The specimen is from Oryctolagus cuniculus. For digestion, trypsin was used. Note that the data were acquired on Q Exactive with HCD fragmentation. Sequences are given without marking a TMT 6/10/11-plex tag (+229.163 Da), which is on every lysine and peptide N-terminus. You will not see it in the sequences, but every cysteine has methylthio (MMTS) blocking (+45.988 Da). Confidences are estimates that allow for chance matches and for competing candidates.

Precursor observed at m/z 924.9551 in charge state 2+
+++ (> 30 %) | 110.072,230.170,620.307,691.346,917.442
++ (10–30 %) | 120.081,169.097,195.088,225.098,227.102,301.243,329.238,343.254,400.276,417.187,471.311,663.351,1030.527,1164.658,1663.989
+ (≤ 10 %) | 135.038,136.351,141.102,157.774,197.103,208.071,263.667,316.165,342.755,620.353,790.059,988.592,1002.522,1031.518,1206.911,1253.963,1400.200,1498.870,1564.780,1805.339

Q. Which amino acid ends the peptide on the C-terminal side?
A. Phenylalanine [F].

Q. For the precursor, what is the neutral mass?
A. Take the m/z, subtract 1.00728, multiply what remains by 2, and you get 1847.896 Da.

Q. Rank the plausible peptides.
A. VAACAPELPAFSHGGF
Posterior probability: 99%
Could also be: n/a

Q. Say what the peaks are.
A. imm. H at 110.072; imm. F at 120.081; AP-CO internal at 141.102; AP internal at 169.097; HG internal at 195.088; SH-CO internal at 197.103; SH internal at 225.098; PE internal at 227.102; tag ion at 230.170; a(1) at 301.243; PAF internal at 316.165; b(1) at 329.238; b(2) at 400.276; y(4) at 417.187; b(3) at 471.311; b(4) at 620.307; a(5) at 663.351; b(5) at 691.346; b(7) at 917.442; b(8) at 1030.527